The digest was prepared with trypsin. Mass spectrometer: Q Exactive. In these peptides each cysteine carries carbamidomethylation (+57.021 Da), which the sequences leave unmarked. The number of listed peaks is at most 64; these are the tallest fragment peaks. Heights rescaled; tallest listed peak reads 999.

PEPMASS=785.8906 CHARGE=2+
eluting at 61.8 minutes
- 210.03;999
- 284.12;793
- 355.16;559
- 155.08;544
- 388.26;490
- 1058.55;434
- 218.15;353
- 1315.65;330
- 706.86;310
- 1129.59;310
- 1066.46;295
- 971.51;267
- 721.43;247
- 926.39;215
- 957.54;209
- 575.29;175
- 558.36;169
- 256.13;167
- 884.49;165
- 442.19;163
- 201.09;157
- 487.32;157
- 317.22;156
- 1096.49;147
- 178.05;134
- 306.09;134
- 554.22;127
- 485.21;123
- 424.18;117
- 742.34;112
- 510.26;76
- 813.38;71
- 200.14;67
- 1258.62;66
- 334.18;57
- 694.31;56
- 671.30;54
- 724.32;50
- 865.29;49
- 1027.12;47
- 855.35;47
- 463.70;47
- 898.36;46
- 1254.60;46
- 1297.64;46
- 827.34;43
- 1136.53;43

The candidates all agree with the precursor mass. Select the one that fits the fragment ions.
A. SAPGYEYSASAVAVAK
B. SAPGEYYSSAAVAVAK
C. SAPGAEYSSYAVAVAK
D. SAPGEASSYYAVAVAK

D: SAPGEASSYYAVAVAK.

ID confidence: 0.99
Assigned peaks:
155.08	internal PG
200.14	y2-H2O
201.09	internal EA
218.15	y2
256.13	b3
284.12	internal PGE
317.22	y3
334.18	internal YAV
355.16	internal APGE
388.26	y4
424.18	b5-H2O
442.19	b5
485.21	internal SYYA
487.32	y5
558.36	y6
706.86	y14 2+
721.43	y7
884.49	y8
971.51	y9
1058.55	y10
1129.59	y11
1258.62	y12
1297.64	y13-H2O
1315.65	y13